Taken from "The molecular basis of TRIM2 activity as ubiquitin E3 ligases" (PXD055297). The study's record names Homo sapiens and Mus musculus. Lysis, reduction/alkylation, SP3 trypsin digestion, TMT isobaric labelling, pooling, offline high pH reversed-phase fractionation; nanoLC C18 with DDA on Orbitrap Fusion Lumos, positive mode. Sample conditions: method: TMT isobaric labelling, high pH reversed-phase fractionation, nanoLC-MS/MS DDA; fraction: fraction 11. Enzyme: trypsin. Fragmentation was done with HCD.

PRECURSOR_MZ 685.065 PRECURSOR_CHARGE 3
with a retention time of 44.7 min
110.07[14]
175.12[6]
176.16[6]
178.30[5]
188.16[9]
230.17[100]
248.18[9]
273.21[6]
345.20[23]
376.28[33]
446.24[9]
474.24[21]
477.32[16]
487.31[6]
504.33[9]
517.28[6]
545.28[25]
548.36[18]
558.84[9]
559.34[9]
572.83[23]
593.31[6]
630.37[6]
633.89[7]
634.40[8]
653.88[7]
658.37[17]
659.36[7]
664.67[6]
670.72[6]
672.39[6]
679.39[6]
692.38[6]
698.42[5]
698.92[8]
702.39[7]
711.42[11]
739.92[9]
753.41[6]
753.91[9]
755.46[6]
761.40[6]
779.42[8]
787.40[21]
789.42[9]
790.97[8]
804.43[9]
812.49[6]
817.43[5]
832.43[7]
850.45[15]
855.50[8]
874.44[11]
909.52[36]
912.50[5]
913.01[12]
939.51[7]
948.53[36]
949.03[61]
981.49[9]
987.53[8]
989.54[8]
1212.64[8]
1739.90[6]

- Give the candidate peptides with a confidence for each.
  1) [TMT6plex]-DEAIEK[TMT6plex]PTYATK[TMT6plex] [0.99]

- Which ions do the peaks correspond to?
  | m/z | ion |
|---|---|
| 376.28 | y1 |
| 477.32 | y2 |
| 548.36 | y3 |
| 711.42 | y4 |
| 909.52 | y6 |
| 633.89 | y7++ |
| 698.42 | y8++ |
| 345.20 | b1 |
| 474.24 | b2 |
| 545.28 | b3 |
| 658.37 | b4 |
| 787.40 | b5 |
| 572.83 | b6++ |
| 753.41 | b9++ |
| 446.24 | a2 |
| 517.28 | a3 |
| 679.39 | p-NH3+++ |
| 230.17 | intact tag |
| 634.40 | y7++ 13C |
| 753.91 | b9++ 13C |

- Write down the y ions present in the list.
  y1, y2, y3, y4, y6, y7 and y8.

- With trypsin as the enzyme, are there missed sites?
  Zero missed sites.